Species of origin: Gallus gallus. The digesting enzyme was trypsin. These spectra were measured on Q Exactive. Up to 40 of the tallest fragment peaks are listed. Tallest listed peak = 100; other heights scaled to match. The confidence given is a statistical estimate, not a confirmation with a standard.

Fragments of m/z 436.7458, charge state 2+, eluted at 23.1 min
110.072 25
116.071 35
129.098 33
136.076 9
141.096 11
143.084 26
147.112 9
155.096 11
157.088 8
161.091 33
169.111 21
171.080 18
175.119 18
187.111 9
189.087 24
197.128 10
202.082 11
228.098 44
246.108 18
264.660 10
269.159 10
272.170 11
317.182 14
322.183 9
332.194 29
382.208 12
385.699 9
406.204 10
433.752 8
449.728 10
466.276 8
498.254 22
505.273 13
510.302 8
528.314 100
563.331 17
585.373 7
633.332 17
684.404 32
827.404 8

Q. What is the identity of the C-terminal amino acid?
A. Lysine (K)

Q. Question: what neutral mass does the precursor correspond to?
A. In daltons, 871.477, from (m/z − 1.00728) × 2.

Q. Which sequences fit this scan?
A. {"STGVPVGQK": "99%"}

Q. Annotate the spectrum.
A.
m/z 147.112: y1
m/z 161.091: a2
m/z 189.087: b2
m/z 197.128: VP internal
m/z 228.098: b3-18
m/z 246.108: b3
m/z 264.660: y5(2+)
m/z 332.194: y3
m/z 382.208: PVGQ internal
m/z 528.314: y5
m/z 684.404: y7

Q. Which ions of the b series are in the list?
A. b2 and b3.

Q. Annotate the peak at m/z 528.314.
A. mz=528.314; ion=y5; description=the last 5 residues (PVGQK), charge 1+

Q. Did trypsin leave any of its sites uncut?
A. There are none.